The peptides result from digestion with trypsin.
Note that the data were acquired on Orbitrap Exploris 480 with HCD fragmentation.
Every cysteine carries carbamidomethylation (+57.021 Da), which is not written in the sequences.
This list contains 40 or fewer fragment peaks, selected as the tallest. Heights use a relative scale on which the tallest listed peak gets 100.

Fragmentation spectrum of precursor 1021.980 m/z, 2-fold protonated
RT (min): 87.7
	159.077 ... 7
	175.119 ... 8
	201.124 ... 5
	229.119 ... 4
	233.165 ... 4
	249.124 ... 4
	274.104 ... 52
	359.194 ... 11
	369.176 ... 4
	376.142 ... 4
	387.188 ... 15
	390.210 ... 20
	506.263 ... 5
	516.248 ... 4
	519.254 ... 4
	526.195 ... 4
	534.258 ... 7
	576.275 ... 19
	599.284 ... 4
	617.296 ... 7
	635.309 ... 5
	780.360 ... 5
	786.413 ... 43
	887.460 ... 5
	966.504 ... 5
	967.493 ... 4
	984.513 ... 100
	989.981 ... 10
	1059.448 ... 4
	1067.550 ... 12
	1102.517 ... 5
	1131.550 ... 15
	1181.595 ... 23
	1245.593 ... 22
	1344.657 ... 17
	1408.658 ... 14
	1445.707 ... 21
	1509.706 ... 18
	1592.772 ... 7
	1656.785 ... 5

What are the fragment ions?
y1 175.119 | y4 390.210 | y5 519.254 | y6 576.275 | y8 786.413 | y9 887.460 | y10 984.513 | y11 1131.550 | y12 1245.593 | y13 1408.658 | y14 1509.706 | y15 1656.785 | b2 159.077 | b3 274.104 | b4 387.188 | b5 534.258 | b6 635.309 | b9 1059.448 | y10-H2O 966.504 | y10-NH3 967.493 | y11-CH4SO 1067.550 | y12-CH4SO 1181.595 | y13-CH4SO 1344.657 | y14-CH4SO 1445.707 | y15-CH4SO 1592.772 | b4-H2O 369.176 | b5-H2O 516.248 | b6-H2O 617.296 | b7-H2O 780.360 | a4 359.194 | a5 506.263 | p-CH4SO++ 989.981 | internal DL-CO 201.124 | internal DL 229.119 | internal FT 249.124 | internal TYNM(+15.99) 526.195

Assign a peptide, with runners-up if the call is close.
SADLFTYNM(+15.99)PTPLGEGGTR - 99%

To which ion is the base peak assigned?
m/z 984.513 is y10: the last 10 residues (PTPLGEGGTR), charge 1+.

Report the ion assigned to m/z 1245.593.
Peak m/z 1245.593 -> y12: the last 12 residues (NMPTPLGEGGTR), charge 1+.